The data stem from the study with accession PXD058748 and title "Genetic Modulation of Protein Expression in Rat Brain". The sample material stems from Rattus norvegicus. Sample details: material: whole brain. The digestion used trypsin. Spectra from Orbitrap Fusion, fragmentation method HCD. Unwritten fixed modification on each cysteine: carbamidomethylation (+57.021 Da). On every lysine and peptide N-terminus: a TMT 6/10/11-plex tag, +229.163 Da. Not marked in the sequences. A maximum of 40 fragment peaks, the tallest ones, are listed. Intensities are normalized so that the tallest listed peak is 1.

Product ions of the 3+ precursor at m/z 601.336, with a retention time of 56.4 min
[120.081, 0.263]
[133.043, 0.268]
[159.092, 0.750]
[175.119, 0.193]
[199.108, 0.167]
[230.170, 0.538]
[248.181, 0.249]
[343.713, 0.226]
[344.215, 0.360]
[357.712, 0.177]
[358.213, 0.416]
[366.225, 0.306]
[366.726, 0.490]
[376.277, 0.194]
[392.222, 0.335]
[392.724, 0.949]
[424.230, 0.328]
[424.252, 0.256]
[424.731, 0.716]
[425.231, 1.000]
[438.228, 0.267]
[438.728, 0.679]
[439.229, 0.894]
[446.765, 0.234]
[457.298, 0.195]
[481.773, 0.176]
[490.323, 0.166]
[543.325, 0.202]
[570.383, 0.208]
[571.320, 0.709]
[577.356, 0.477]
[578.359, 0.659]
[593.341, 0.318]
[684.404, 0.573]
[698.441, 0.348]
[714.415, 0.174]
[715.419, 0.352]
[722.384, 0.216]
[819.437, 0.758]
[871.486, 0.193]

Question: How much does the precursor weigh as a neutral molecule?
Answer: The neutral mass is 1800.986 Da, from (m/z − 1.00728) × 3.

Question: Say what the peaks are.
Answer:
  120.081 Imm-F
  159.092 Imm-W
  175.119 y1
  230.170 intact tag
  424.252 b2
  543.325 a3
  571.320 b3
  593.341 y5
  684.404 b4
  722.384 y6
  819.437 y7

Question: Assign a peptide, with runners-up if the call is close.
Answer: HGFLWLPEGFTLR 0.99

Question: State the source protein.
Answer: Neurogenic locus notch homolog protein 2 (Notch2, Q9QW30), residues 1706 to 1718.